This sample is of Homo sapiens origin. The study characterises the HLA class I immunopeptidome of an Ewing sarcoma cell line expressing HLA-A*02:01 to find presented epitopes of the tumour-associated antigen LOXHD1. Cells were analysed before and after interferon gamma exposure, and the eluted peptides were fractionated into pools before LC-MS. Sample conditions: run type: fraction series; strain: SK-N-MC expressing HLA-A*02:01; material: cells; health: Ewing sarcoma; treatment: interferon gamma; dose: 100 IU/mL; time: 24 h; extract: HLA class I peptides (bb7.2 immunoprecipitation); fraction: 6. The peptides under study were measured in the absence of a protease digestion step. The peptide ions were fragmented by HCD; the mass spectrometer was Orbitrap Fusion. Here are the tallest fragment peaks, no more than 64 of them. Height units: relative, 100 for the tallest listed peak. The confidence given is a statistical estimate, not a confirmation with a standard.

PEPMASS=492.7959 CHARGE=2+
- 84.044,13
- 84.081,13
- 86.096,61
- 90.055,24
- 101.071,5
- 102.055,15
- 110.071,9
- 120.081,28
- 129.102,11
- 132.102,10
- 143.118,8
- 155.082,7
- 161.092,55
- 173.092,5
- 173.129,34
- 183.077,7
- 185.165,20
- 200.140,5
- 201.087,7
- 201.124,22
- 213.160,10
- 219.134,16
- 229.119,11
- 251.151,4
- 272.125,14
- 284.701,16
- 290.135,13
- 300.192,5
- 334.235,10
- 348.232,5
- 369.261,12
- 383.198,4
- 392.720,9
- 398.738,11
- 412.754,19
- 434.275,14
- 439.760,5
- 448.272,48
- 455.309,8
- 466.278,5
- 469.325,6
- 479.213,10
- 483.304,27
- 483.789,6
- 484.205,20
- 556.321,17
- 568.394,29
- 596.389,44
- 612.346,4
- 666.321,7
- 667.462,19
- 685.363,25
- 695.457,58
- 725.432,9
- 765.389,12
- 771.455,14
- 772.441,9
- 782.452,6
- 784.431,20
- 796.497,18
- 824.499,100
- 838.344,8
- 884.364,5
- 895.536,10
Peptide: VIRNIVEAA
Estimated confidence: 99%
Alternative assignments: nothing close
PTMs: none | Formula: C43H77N13O13 | Theoretical neutral mass: 983.5764 Da | Precursor mass error: +0.9 ppm | Order taken from the database: V1-I2
Interpreted peaks: 84.04 [imm E-18], 86.10 [imm L/I], 90.06 [y1], 102.06 [imm E], 161.09 [y2], 173.09 [internal EA-28], 183.08 [internal EA-18], 185.17 [a2], 201.09 [internal EA], 201.12 [internal VE-28], 213.16 [b2], 229.12 [internal VE], 272.13 [y3-18], 290.14 [y3], 348.23 [b6^2+], 369.26 [b3], 412.75 [b7^2+], 439.76 [b8-17^2+], 448.27 [b8^2+], 455.31 [a4], 466.28 [b4-17], 483.30 [b4], 483.79 [parent-18^2+], 568.39 [a5], 596.39 [b5], 667.46 [a6], 695.46 [b6], 824.50 [b7], 895.54 [b8]